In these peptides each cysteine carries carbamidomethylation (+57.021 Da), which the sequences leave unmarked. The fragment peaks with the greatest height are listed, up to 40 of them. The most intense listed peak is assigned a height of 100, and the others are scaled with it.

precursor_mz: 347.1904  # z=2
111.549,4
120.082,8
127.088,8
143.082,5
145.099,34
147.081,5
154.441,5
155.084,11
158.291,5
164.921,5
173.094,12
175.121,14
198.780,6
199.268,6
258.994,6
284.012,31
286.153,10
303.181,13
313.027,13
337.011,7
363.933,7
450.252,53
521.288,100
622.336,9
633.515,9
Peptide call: ATAFQR (confidence 99%)
Modifications: none | Precursor mass error: +8.2 ppm | Intensity explained: 68% | Backbone bonds with an ion: 5 of 5 | Source protein: E3 ubiquitin-protein ligase rififylin (RFFL, Q8WZ73) | Taxon: Homo sapiens
Interpreted peaks:
111.549,4 unknown
120.082,8 Imm-F
127.088,8 unknown
143.082,5 unknown
145.099,34 a2
147.081,5 unknown
154.441,5 unknown
155.084,11 b2-H2O
158.291,5 unknown
164.921,5 unknown
173.094,12 b2
175.121,14 y1
198.780,6 unknown
199.268,6 unknown
258.994,6 unknown
284.012,31 unknown
286.153,10 y2-NH3
303.181,13 y2
313.027,13 unknown
337.011,7 unknown
363.933,7 unknown
450.252,53 y3
521.288,100 y4
622.336,9 y5
633.515,9 unknown

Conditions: The sample analysed here came from Homo sapiens. Peptides were produced with trypsin as the protease. Precursors were fragmented using HCD.